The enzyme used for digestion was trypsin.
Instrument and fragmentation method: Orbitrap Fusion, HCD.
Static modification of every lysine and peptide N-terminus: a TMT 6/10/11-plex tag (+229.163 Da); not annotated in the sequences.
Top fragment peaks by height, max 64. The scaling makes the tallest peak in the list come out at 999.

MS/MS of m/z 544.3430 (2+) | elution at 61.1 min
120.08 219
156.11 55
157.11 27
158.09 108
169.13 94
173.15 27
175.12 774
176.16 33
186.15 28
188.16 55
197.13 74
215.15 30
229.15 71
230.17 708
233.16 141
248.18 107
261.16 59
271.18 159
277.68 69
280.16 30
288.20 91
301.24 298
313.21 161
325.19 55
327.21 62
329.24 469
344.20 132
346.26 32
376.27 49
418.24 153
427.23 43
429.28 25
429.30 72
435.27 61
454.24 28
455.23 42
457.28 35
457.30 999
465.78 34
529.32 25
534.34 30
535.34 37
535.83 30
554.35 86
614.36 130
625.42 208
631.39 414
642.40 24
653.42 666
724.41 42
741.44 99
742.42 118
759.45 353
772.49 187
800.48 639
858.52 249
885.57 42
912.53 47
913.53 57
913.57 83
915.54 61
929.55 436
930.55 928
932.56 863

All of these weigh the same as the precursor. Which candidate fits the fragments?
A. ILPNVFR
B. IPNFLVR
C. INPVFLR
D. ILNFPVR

INPVFLR, candidate C. Matched ions (b and y): 2 for A, 4 for B, 10 for C and 2 for D.

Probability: 98%
Annotated peaks: 457.30: b2, 175.12: y1, 230.17: whole tag, 653.42: b4, 800.48: b5, 631.39: y5, 120.08: imm F, 625.42: a4, 772.49: a5, 271.18: y2-17, 418.24: y3-17, 233.16: int. FL-28, 344.20: int. PVF, 614.36: y5-17, 158.09: y1-17, 169.13: int. PV-28, 288.20: y2, 554.35: b3, 913.57: b6, 197.13: int. PV, 429.30: a2, 435.27: y3, 261.16: int. FL, 885.57: a6, 535.34: precursor-18(2+), 457.28: int. PVFL, 535.83: precursor-17(2+), 534.34: y4, 157.11: y1-18